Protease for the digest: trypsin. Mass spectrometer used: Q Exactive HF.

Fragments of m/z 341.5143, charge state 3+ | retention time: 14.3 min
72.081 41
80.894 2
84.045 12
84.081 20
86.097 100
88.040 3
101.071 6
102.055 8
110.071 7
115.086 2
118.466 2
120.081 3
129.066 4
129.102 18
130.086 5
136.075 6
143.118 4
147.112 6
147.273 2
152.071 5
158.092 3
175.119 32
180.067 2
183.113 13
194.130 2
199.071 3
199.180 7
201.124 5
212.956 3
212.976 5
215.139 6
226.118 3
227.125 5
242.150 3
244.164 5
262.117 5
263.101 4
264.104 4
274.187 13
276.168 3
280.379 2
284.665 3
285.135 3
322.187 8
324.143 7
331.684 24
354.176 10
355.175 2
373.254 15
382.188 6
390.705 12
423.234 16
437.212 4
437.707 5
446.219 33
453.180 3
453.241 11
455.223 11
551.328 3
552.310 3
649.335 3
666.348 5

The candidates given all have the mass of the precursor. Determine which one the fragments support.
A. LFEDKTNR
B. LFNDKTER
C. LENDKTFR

The answer is LENDKTFR, option C. Matches among the b and y ions: 2 for A, 2 for B and 8 for C.

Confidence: very strong, 99%
Annotated peaks: imm. E-H2O at 84.05; imm. K-NH3 at 84.08; imm. L/I at 86.10; imm. D at 88.04; imm. E at 102.06; imm. F at 120.08; y1-NH3 at 158.09; y1 at 175.12; a2 at 215.14; y4^2 at 276.17; y2 at 322.19; y6-NH3^2 at 382.19; y6^2 at 390.71; y3 at 423.23; y7-H2O^2 at 446.22; y7^2 at 455.22; y4 at 551.33; y5-NH3 at 649.34; y5 at 666.35